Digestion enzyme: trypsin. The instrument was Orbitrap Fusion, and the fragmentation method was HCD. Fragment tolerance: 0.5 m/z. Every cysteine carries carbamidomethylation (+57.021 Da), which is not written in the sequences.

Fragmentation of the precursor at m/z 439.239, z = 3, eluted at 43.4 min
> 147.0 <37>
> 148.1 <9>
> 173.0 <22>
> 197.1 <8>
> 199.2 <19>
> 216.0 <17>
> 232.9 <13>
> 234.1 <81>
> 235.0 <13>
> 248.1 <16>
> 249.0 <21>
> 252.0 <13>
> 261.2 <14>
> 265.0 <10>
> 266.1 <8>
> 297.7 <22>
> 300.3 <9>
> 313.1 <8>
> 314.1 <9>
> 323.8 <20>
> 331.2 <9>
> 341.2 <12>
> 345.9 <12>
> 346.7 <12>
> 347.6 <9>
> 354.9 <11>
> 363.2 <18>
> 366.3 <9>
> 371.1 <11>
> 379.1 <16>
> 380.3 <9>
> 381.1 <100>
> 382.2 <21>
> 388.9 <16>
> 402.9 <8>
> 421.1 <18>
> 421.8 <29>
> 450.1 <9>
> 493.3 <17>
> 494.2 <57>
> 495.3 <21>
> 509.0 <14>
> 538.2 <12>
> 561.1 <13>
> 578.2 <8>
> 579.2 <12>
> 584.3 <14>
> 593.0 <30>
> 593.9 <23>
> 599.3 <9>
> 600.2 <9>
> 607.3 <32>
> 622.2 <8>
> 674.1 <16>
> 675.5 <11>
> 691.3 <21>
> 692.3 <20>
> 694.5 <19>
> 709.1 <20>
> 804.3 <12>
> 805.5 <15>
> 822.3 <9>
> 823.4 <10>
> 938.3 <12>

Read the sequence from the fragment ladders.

The precursor ion at m/z 439.239 carries charge 3+, so its neutral mass is 1314.695 Da.

Reading the y ions from the C-terminus, with water plus a proton (19.018) as the start:
y1 147.0: +128.0 = K/Q
y2 234.1: +87.1 = S
y3 381.1: +147.0 = F
y4 494.2: +113.1 = L/I
y5 607.3: +113.1 = L/I
y6 694.5: +87.2 = S
y7 823.4: +128.9 = E
What remains between the final y ion and the whole peptide (MH+)? 492.3 = a gap of unknown composition

b series, read from the N-terminus, starting from a proton (1.007):
b ion 379.1: +378.1 = a gap of unknown composition
b ion 493.3: +114.2 = N
b ion 622.2: +128.9 = E
b ion 709.1: +86.9 = S
b ion 822.3: +113.2 = L/I

Reading, N- to C-terminus: <378.1>NESLLFS(K/Q) (unresolved stretches are given as masses). Read L as L or I.

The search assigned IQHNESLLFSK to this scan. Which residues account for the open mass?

The gap of 378.1 is IQH, calculated 378.202.
The whole peptide comes to 1314.693 Da, against 1314.695 measured.

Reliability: secure
Peak annotations: 147.0 y1, 216.0 y2-H2O, 234.1 y2, 379.1 b3, 381.1 y3, 382.2 y3 iso1, 493.3 b4, 494.2 y4, 495.3 y4 iso1, 593.0 y10-H2O++, 607.3 y5, 622.2 b5, 694.5 y6, 709.1 b6, 822.3 b7, 823.4 y7